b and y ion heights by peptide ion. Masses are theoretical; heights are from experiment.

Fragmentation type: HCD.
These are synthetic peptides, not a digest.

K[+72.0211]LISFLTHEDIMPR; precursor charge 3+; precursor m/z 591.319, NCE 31
```text
175.119 <25> y1,
272.172 <34> y2,
314.207 <53> b2,
403.212 <9> y3,
427.292 <17> b3,
449.216 <54> y7++,
499.740 <23> y8++,
516.296 <29> y4,
556.282 <13> y9++,
629.816 <23> y10++,
631.323 <31> y5,
673.332 <85> y11++,
729.874 <100> y12++,
760.366 <44> y6,
774.476 <4> b6,
786.416 <25> y13++,
799.418 <1> b13++,
875.524 <1> b7,
897.425 <54> y7,
998.472 <22> y8,
1111.556 <15> y9,
1256.652 <2> b10,
1345.657 <8> y11
```

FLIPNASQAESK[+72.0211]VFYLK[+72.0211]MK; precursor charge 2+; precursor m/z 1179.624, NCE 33
```text
147.113 <11> y1,
261.160 <100> b2,
278.153 <30> y2,
374.244 <3> b3,
478.269 <79> y3,
591.353 <44> y4,
656.377 <3> b6,
754.417 <42> y5,
871.467 <2> b8,
901.485 <64> y6,
993.006 <12> y16++,
1000.554 <35> y7,
1049.548 <1> y17++,
1200.670 <19> y8,
1287.702 <40> y9,
1416.744 <31> y10,
1487.781 <34> y11,
1615.840 <9> y12,
1702.872 <19> y13,
1773.909 <8> y14,
1887.952 <5> y15,
1985.005 <12> y16
```

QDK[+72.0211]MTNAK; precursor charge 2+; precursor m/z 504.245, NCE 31
```text
147.113 <90> y1,
218.150 <39> y2,
244.093 <18> b2,
332.193 <52> y3,
382.702 <10> y6++,
433.241 <100> y4,
444.209 <13> b3,
564.281 <75> y5,
676.297 <1> b5,
764.397 <35> y6,
790.340 <2> b6,
861.377 <5> b7,
879.424 <17> y7
```

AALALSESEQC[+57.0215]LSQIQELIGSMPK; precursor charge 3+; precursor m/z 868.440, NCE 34
```text
143.081 <13> b2,
147.113 <25> y1,
244.166 <100> y2,
256.166 <76> b3,
327.203 <81> b4,
375.206 <23> y3,
440.287 <30> b5,
462.238 <21> y4,
519.260 <73> y5,
527.319 <10> b6,
632.344 <39> y6,
656.361 <10> b7,
745.428 <32> y7,
872.436 <5> b9,
874.470 <32> y8,
1000.495 <12> b10,
1002.529 <66> y9,
1115.613 <36> y10,
1160.525 <16> b11,
1243.672 <14> y11,
1330.703 <34> y12,
1443.788 <8> y13,
1603.818 <6> y14
```

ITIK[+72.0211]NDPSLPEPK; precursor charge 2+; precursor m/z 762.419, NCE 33
```text
147.113 <12> y1,
215.139 <24> b2,
244.166 <60> y2,
328.223 <1> b3,
373.208 <2> y3,
384.219 <1> y7++,
470.261 <73> y4,
528.339 <4> b4,
583.345 <7> y5,
598.812 <9> y10++,
642.382 <1> b5,
655.354 <3> y11++,
670.377 <4> y6,
705.877 <1> y12++,
757.409 <4> b6,
767.430 <100> y7,
882.457 <18> y8,
941.494 <2> b8,
996.500 <54> y9,
1054.578 <1> b9,
1196.616 <44> y10,
1309.700 <14> y11,
1410.747 <3> y12
```

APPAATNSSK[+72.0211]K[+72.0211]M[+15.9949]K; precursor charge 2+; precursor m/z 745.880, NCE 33
```text
147.113 <8> y1,
169.097 <75> b2,
266.150 <25> b3,
294.148 <14> y2,
337.187 <26> b4,
408.224 <17> b5,
494.264 <10> y3,
509.272 <3> b6,
661.835 <24> y11++,
694.380 <6> y4,
710.347 <86> b8,
710.361 <86> y12++,
781.412 <10> y5,
868.444 <12> y6,
982.487 <14> y7,
1083.535 <24> y8,
1154.572 <20> y9,
1197.611 <2> b11,
1225.609 <15> y10,
1322.662 <100> y11
```

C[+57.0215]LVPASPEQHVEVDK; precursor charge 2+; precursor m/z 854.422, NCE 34
```text
147.113 <8> y1,
262.140 <6> y2,
274.122 <100> b2,
361.208 <7> y3,
373.190 <31> b3,
490.251 <4> y4,
540.770 <10> y9++,
584.286 <8> y10++,
668.331 <14> y12++,
726.378 <9> y6,
983.479 <5> y8,
1080.532 <27> y9,
1167.564 <13> y10,
1335.654 <88> y12,
1434.722 <5> y13
```

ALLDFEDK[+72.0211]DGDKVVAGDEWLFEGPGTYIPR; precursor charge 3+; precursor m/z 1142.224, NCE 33
```text
175.119 <48> y1,
185.128 <19> b2,
272.172 <36> y2,
385.256 <16> y3,
803.441 <23> y7,
860.462 <42> y8,
989.505 <16> y9,
1136.573 <51> y10,
1506.717 <100> y26++
```

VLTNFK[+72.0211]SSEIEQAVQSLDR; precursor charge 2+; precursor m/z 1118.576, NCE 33
```text
175.119 <38> y1,
213.160 <21> b2,
290.146 <11> y2,
314.207 <9> b3,
403.230 <7> y3,
428.250 <4> b4,
490.262 <31> y4,
575.319 <16> b5,
618.321 <33> y5,
717.389 <23> y6,
760.386 <2> b13++,
775.435 <8> b6,
788.426 <30> y7,
916.485 <30> y8,
1045.527 <53> y9,
1078.542 <2> b9,
1158.611 <36> y10,
1287.654 <20> y11,
1374.686 <47> y12,
1461.718 <100> y13,
1661.834 <41> y14,
1808.902 <13> y15
```

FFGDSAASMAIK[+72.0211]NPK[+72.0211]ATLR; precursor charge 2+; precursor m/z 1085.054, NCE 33
```text
175.119 <19> y1,
288.203 <8> y2,
295.144 <14> b2,
352.166 <8> b3,
389.251 <17> y3,
460.288 <18> y4,
467.193 <16> b4,
554.225 <4> b5,
625.262 <7> b6,
660.404 <5> y5,
696.299 <5> b7,
757.457 <87> y6,
783.331 <5> b8,
871.500 <76> y7,
914.371 <3> b9,
985.408 <5> b10,
1071.616 <100> y8,
1098.492 <3> b11,
1184.700 <73> y9,
1255.737 <88> y10,
1386.777 <52> y11,
1473.809 <82> y12,
1544.846 <51> y13,
1615.884 <16> y14,
1702.916 <11> y15,
1817.943 <2> y16,
1874.964 <7> y17
```

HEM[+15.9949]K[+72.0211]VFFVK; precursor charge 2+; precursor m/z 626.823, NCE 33
```text
147.113 <100> y1,
246.181 <49> y2,
267.109 <63> b2,
307.634 <17> b4++,
357.168 <30> b5++,
393.250 <30> y3,
414.144 <6> b3,
430.702 <17> b6++,
540.318 <25> y4,
614.260 <30> b4,
639.386 <11> y5,
713.329 <84> b5,
839.503 <12> y6,
860.397 <84> b6,
986.538 <17> y7,
1007.466 <59> b7,
1106.534 <19> b8,
1115.581 <15> y8
```

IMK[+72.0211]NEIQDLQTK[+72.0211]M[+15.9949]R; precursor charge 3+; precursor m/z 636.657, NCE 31
```text
175.119 <68> y1,
261.639 <10> y3++,
312.163 <20> y4++,
322.154 <18> y2,
344.670 <9> b5++,
376.192 <7> y5++,
445.248 <60> b3,
490.247 <13> y7++,
522.270 <24> y3,
623.318 <100> y4,
675.340 <10> y10++,
688.333 <90> b5,
751.377 <60> y5,
801.417 <32> b6,
929.476 <13> b7,
979.488 <39> y7,
1044.503 <26> b8,
1107.546 <16> y8,
1157.587 <2> b9,
1285.646 <1> b10
```

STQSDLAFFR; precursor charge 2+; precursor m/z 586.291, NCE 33
```text
175.119 <21> y1,
189.087 <14> b2,
317.146 <3> b3,
322.187 <15> y2,
404.178 <2> b4,
469.256 <33> y3,
540.293 <54> y4,
653.377 <50> y5,
768.404 <38> y6,
855.436 <100> y7,
983.495 <46> y8
```